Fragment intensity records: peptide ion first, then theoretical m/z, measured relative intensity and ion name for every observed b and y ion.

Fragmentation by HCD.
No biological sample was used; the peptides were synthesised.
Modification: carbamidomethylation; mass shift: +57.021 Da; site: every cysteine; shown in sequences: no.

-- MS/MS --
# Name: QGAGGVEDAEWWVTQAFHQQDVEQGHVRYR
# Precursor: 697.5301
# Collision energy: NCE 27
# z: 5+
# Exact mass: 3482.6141
m/z;Height [%];label
186.087;2;b2+
257.124;2;b3+
314.146;1;b4+
338.182;1;y2+
371.167;2;b5+
394.220;1;y6++
420.214;1;y10+++
458.249;5;y7++
470.236;9;b6+
522.770;2;y8++
551.273;8;y13+++
572.305;11;y9++
599.278;6;b7+
600.296;10;y14+++
623.975;14;y15+++
629.818;4;y10++
666.661;12;y16+++
693.847;6;y11++
700.344;100;y17+++
714.305;12;b8+
733.367;89;y18+++
757.877;7;y12++
785.342;8;b9+
795.393;58;y19+++
826.406;11;y13++
857.419;16;y20+++
899.940;8;y14++
900.434;10;y21+++
914.385;25;b10+
935.459;10;y15++
962.455;1;y23+++
999.488;4;y16++
1050.012;10;y17++
1099.546;4;y18++
1100.464;12;b11+
1192.586;1;y19++
1286.544;2;b12+

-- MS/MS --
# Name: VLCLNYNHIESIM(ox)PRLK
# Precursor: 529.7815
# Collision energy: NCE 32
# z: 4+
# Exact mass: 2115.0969
m/z;Height [%];label
147.113;6;y1+
213.160;39;b2+
257.179;3;y4++
260.197;2;y2+
330.697;9;y5++
373.190;13;b3+
430.755;2;y7++
486.274;4;b4+
495.276;6;y8++
506.270;2;y12+++
513.351;64;y4+
544.284;12;y13+++
551.818;8;y9++
581.979;11;y14+++
620.348;17;y10++
635.322;35;y15+++
660.386;24;y5+
673.017;3;y16+++
677.369;24;y11++
758.901;34;y12++
773.470;7;y6+
815.922;100;y13++
860.502;23;y7+
872.464;37;y14++
952.479;12;y15++
989.545;46;y8+
1102.629;15;y9+
1239.688;3;y10+

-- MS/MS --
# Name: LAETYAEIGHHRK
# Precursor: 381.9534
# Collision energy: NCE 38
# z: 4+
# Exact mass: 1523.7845
m/z;Height [%];label
147.113;25;y1+
185.128;82;b2+
289.169;51;y4++
303.214;29;y2+
314.171;28;b3+
317.680;69;y5++
374.222;43;y6++
415.219;22;b4+
438.744;17;y7++
440.273;100;y3+
474.262;38;y8++
577.332;24;y4+
634.353;82;y5+
747.437;21;y6+